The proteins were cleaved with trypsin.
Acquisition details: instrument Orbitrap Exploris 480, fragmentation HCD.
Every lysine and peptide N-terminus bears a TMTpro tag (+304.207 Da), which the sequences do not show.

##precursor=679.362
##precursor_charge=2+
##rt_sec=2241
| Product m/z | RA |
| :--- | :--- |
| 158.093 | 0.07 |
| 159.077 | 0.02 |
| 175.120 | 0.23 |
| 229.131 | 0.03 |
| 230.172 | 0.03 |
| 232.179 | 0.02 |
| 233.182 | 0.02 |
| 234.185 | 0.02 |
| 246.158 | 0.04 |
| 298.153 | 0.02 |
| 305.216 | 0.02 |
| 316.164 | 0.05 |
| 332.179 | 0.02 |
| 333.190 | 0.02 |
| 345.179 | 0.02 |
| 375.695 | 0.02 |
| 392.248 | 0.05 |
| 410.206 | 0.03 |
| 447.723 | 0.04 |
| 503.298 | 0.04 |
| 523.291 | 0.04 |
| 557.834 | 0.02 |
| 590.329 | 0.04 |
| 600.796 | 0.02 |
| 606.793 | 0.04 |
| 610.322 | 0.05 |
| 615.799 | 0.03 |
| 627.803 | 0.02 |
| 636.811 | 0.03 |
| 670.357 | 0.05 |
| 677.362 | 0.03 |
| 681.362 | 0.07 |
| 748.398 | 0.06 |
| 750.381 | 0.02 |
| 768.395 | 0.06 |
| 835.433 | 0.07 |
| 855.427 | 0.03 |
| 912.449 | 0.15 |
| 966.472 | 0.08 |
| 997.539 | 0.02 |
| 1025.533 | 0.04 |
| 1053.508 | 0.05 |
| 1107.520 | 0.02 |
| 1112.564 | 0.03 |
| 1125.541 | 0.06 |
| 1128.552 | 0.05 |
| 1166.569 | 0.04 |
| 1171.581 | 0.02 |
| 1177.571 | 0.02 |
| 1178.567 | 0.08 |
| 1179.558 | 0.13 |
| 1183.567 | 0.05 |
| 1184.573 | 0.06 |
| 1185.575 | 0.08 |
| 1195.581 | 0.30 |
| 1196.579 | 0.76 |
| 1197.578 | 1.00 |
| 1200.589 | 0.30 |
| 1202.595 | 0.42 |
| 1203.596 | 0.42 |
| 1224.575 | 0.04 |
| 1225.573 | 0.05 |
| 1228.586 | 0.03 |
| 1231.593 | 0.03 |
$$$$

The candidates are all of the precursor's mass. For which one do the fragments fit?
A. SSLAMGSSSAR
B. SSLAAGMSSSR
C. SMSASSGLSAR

SMSASSGLSAR (C). The counts of b and y ions that match are 7 for A, 3 for B and 18 for C.

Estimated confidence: 99%
Matched peaks: 175.120 y1, 912.449 b7, 966.472 y10, 158.093 y1-NH3, 681.362 b4, 835.433 y9, 748.398 y8, 768.395 b5, 610.322 b3, 670.357 parent-H2O^2, 392.248 b1, 316.164 y3-NH3, 523.291 b2, 1025.533 b8, 503.298 y5, 246.158 y2, 590.329 y6, 677.362 y7, 229.131 y2-NH3, 855.427 b6, 1112.564 b9, 305.216 tag ion, 997.539 a8, 333.190 y3, 750.381 b5-H2O, 345.179 int SSGL